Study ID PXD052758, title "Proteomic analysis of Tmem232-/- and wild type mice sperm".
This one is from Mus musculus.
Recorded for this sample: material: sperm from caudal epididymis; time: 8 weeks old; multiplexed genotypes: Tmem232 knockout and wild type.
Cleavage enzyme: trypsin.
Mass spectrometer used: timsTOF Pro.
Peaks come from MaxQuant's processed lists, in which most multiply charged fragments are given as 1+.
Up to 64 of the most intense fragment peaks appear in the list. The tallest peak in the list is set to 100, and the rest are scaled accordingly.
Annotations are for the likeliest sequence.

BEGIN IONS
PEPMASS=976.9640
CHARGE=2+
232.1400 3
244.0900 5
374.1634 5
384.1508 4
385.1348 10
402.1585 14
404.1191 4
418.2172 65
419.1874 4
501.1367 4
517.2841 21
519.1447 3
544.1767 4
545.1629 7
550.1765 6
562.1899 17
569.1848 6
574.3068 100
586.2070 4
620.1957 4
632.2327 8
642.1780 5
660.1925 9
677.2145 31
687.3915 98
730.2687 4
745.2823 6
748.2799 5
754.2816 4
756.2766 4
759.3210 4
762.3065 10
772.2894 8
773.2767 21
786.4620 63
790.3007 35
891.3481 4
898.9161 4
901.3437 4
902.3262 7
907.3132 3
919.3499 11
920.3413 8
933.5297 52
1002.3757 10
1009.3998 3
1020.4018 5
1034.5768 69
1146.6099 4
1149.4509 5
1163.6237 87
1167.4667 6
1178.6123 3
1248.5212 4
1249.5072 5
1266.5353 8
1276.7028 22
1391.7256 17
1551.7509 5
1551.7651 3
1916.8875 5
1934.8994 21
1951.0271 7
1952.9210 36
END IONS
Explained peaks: 232.1400 [y2], 244.0900 [internal NE], 374.1634 [a4], 384.1508 [b4-H2O], 385.1348 [b4-NH3], 402.1585 [b4], 418.2172 [y3], 517.2841 [y4], 544.1767 [b5-H2O], 545.1629 [b5-NH3], 562.1899 [b5], 574.3068 [y5], 660.1925 [b6-NH3], 677.2145 [b6], 687.3915 [y6], 762.3065 [a7], 772.2894 [b7-H2O], 773.2767 [b7-NH3], 786.4620 [y7], 790.3007 [b7], 891.3481 [a8], 901.3437 [b8-H2O], 902.3262 [b8-NH3], 919.3499 [b8], 933.5297 [y8], 1002.3757 [b9-H2O], 1020.4018 [b9], 1034.5768 [y9], 1146.6099 [y10-NH3], 1149.4509 [b10-H2O], 1163.6237 [y10], 1167.4667 [b10], 1248.5212 [b11-H2O], 1249.5072 [b11-NH3], 1266.5353 [b11], 1276.7028 [y11], 1391.7256 [y12], 1551.7651 [y13], 1952.9210 [parent]
Proposed sequence: GTNEC[Carbamidomethyl]DIETFVLGVWGR (99%)
Molecular formula: C85H129N23O28S
Calculated monoisotopic mass: 1951.9098 Da
Precursor error: +1.9 ppm
Matched intensity: 87%
Backbone bonds with an ion: 12 of 16
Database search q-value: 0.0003
Organism: Mus musculus
Measured neutral mass: 1951.913 Da
Residues the ladder does not order: G1-E4, G16-R17